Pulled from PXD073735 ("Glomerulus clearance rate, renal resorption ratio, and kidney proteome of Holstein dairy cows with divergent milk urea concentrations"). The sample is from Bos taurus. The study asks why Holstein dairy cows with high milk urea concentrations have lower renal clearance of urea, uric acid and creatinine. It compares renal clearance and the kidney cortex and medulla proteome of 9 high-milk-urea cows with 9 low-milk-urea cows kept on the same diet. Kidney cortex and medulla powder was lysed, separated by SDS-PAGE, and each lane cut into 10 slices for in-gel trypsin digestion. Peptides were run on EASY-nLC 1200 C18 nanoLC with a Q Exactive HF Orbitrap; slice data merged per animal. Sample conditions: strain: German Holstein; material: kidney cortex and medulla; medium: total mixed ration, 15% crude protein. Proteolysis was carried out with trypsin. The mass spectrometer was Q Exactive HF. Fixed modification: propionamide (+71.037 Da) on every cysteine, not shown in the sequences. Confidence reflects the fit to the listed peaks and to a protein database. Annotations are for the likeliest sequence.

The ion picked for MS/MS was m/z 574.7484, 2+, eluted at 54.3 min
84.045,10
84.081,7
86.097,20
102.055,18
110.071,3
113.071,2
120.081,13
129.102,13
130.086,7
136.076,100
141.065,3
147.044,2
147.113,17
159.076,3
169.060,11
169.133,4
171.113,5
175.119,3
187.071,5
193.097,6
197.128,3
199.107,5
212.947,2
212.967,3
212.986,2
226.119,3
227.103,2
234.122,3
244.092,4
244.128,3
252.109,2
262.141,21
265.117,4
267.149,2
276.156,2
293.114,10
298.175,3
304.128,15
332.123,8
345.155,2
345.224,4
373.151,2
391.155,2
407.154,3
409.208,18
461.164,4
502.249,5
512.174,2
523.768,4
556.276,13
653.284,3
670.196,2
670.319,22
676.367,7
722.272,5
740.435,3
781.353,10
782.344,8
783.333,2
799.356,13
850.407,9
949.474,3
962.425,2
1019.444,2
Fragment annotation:
- y1, 147.113
- y2, 262.141
- y3, 409.208
- y4, 556.276
- y5, 670.319
- y6, 799.356
- y7, 962.425
- y8, 1019.444
- b2, 187.071
- y1-H2O, 129.102
- y1-NH3, 130.086
- y2-H2O, 244.128
- y6-H2O, 781.353
- b2-H2O, 169.060
- b3-H2O, 332.123
- b4-H2O, 461.164
- b6-H2O, 722.272
- a1, 102.055
- a2, 159.076
- EN internal, 244.092
- YE-CO internal, 265.117
- YE internal, 293.114
- YEN internal, 407.154
- immonium E-H2O, 84.045
- immonium K-NH3, 84.081
- immonium F, 120.081
- immonium Y, 136.076
Interpretation: EGYENFFDK (confidence 99%)
Modifications: none | Elemental formula: C53H69N11O18 | Intensity explained: 70% | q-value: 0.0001 | Neutral mass: 1147.482 Da | Order taken from the database: none